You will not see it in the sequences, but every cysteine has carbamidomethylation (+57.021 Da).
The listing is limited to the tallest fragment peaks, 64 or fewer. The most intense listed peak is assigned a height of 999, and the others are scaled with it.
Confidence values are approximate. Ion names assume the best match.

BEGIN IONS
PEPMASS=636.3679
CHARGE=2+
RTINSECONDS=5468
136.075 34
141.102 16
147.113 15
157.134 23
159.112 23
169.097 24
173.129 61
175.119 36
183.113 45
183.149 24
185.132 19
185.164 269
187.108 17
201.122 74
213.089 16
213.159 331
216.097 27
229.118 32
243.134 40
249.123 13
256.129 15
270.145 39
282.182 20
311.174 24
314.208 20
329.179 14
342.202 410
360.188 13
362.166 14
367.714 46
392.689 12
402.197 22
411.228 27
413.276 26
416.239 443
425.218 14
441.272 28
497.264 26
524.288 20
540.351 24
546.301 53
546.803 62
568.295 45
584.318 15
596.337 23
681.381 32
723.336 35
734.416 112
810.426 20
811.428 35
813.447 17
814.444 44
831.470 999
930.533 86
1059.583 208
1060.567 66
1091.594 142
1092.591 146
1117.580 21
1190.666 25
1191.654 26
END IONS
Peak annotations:
y1 175.12
y3 425.22
y4 524.29
y6 734.42
y6++ 367.71
y7 831.47
y7++ 416.24
y8 930.53
y9 1059.58
b2 213.16
b3 342.20
b4 441.27
y7-NH3 814.44
a2 185.16
a3 314.21
a4 413.28
int EV 229.12
int LE 243.13
immonium Y 136.08
Top candidate: VLEVPPIVYSR
Conf.: very strong
Next best: n/a
Modifications: none
Calculated monoisotopic mass: 1270.7285 Da
Error: -5.7 ppm
Cleavages seen: 7 of 10
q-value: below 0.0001
Protein match: Cytosolic acyl coenzyme A thioester hydrolase (Acot7, A0A8C2LKR1)
Order not shown by the fragments: V1-L2, P6-I7, Y9-S10
Likely also present: ISSVQSIVPALEIANAHR (3+), giving b2 201.12, y5 568.30, y6 681.38, y7 810.43, y10 1091.59, y11 1190.67

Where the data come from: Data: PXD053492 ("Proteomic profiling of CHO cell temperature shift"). Sample organism: Cricetulus griseus. Sample conditions: strain: CHO-K1 (monoclonal antibody producing); material: cells; medium: SFM-II; treatment: 37 °C (no shift). Enzyme: trypsin. Spectra from Orbitrap Eclipse, fragmentation method HCD.